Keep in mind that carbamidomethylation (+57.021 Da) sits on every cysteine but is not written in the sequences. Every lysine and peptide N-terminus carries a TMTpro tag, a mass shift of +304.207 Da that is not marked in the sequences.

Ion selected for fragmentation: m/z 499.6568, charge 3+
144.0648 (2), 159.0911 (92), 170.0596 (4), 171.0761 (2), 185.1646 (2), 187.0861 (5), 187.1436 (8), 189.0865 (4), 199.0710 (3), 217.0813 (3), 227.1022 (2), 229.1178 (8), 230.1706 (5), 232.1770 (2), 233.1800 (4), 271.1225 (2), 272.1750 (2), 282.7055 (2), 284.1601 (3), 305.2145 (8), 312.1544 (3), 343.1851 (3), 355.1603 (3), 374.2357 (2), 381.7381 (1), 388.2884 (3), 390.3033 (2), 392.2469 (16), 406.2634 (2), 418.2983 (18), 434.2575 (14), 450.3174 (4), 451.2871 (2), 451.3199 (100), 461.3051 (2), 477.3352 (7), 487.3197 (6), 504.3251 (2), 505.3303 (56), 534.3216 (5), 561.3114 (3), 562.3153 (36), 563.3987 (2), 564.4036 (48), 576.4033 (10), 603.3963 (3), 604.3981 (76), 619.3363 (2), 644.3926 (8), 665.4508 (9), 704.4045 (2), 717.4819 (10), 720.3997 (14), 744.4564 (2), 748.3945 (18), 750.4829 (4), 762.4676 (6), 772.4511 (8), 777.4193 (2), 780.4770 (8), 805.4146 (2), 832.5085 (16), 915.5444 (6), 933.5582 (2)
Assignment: SLVIDTLK
Probability: 99%
Calculated mass: 1495.9471 Da | Error: +1.0 ppm | Matched intensity: 57% | Observed mass: 1495.949 Da | Termini: one end was not made by the enzyme | Order not shown by the fragments: none
Matched peaks:
* 189.0865 = internal DT-CO
* 199.0710 = internal DT-H2O
* 217.0813 = internal DT
* 229.1178 = internal ID
* 282.7055 = y2++
* 305.2145 = cleaved tag
* 381.7381 = y4-H2O++
* 392.2469 = b1+
* 451.3199 = y1+
* 477.3352 = a2+
* 487.3197 = b2-H2O+
* 505.3303 = b2+
* 564.4036 = y2+
* 576.4033 = a3+
* 604.3981 = b3+
* 665.4508 = y3+
* 717.4819 = b4+
* 762.4676 = y4-H2O+
* 780.4770 = y4+
* 832.5085 = b5+
* 915.5444 = b6-H2O+
* 933.5582 = b6+

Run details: Sample organism: Homo sapiens. Conditions of this sample: material: cells. Digest: trypsin. For these spectra the fragmentation method was HCD.